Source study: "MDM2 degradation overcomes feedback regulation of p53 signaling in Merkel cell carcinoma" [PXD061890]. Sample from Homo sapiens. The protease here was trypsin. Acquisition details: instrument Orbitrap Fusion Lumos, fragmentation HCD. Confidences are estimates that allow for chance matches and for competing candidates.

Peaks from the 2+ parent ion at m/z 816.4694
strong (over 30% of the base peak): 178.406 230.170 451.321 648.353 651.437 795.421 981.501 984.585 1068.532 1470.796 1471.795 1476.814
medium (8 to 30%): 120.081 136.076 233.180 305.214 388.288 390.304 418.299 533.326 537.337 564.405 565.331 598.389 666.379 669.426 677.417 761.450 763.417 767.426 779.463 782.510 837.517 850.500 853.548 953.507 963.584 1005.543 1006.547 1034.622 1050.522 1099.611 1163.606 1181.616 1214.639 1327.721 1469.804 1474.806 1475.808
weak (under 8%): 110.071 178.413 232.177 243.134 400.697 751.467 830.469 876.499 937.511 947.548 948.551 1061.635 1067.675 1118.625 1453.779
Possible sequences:
1. [TMTpro]-LDDFWSLK[TMTpro]: 99%
Calculated mass: 1630.9216 Da; Precursor mass error: +1.6 ppm; Explained intensity: 47%; Cleavages seen: 7 of 7; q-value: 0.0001; Measured neutral mass: 1630.924 Da; Order not fixed by the main ion series: none
Fragment ions: y1 at 451.321; b3 at 648.353; y3 at 651.437; b4 at 795.421; b5 at 981.501; b6 at 1068.532; y5 at 984.585; whole tag at 305.214; y4 at 837.517; b2 at 533.326; y2 at 564.405; b1 at 418.299; a5 at 953.507; y6 at 1099.611; b7-H2O at 1163.606; b6-H2O at 1050.522; y7 at 1214.639; b7 at 1181.616; immonium F at 120.081; a1 at 390.304; a4 at 767.426
Apparently also in the isolation window: [TMTpro]-TDIELEIYGMEGIPEK[TMTpro], charge 3, m/z 815.78; its peaks: y3 at 677.417; b4 at 763.417; b5 at 876.499; b6 at 1005.543; b7 at 1118.625